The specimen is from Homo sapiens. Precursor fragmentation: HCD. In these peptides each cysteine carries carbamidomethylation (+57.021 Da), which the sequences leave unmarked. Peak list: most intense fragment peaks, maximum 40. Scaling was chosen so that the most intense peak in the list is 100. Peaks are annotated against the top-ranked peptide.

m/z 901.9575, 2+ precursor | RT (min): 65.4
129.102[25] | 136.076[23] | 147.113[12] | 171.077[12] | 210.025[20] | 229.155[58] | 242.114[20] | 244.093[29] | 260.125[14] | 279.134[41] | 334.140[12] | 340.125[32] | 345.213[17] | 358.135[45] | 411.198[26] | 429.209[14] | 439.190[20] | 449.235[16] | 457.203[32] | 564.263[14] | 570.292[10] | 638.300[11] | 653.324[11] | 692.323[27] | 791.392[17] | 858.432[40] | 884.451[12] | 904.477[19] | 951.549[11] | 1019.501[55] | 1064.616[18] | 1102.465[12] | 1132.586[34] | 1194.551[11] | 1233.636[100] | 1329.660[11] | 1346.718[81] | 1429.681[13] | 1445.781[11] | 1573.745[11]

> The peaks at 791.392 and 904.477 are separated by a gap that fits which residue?
Gap of 113.085 observed, consistent with residue mass 113.084 for leucine or isoleucine (L/I).

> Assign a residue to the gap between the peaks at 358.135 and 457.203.
Difference 99.068, in line with valine (V) (residue mass 99.068).

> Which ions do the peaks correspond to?
1233.64 y11 | 1346.72 y12 | 1019.50 y9 | 358.14 b3 | 1132.59 y10 | 340.13 b3-18 | 457.20 b4 | 244.09 b2 | 692.32 y6 | 129.10 y1-18 | 439.19 b4-18 | 904.48 y8 | 791.39 y7 | 449.24 y4 | 564.26 y5 | 429.21 a4 | 147.11 y1 | 653.32 b6-18 | 1445.78 y13 | 570.29 b5

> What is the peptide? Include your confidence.
ENNVITIDLVQN(deam)SSQK [98%]